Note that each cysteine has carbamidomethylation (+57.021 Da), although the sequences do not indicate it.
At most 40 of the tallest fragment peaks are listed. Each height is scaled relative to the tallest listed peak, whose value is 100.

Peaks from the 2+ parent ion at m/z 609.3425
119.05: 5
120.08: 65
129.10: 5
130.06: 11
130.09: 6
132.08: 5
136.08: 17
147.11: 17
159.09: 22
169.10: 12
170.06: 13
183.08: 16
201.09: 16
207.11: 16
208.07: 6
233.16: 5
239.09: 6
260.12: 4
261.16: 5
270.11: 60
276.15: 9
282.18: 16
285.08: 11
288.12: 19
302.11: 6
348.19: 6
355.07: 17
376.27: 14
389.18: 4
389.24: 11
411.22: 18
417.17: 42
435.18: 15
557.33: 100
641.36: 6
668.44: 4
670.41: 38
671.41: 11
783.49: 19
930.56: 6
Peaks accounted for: 147.11 y1 | 276.15 y2 | 389.24 y3 | 557.33 y5 | 670.41 y6 | 783.49 y7 | 930.56 y8 | 201.09 b2 | 288.12 b3 | 435.18 b4 | 129.10 y1-18 | 130.09 y1-17 | 183.08 b2-18 | 270.11 b3-18 | 417.17 b4-18 | 260.12 a3 | 169.10 int(PA) | 233.16 int(FL-28) | 261.16 int(FL) | 282.18 int(IPA) | 348.19 int(SFL) | 411.22 int(PALE) | 120.08 imm(F)
ID: [Formyl]-TASFLIPALEK, probability 0.90
PTMs: formylation on the N-terminus; Formula: C57H92N12O17; Monoisotopic mass: 1216.6703 Da; Mass error: +0.1 ppm; Share of listed intensity explained: 74%; Organism: Dictyostelium discoideum

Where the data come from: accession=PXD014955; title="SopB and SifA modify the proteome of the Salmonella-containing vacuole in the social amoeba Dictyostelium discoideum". Species in the dataset: Dictyostelium discoideum and Salmonella enterica subsp. enterica serovar Typhimurium str. 14028S. Recorded for this sample: fraction: gel slice 6. Peptides were generated by digestion with trypsin. The instrument in this experiment was Q Exactive; ions were fragmented by HCD.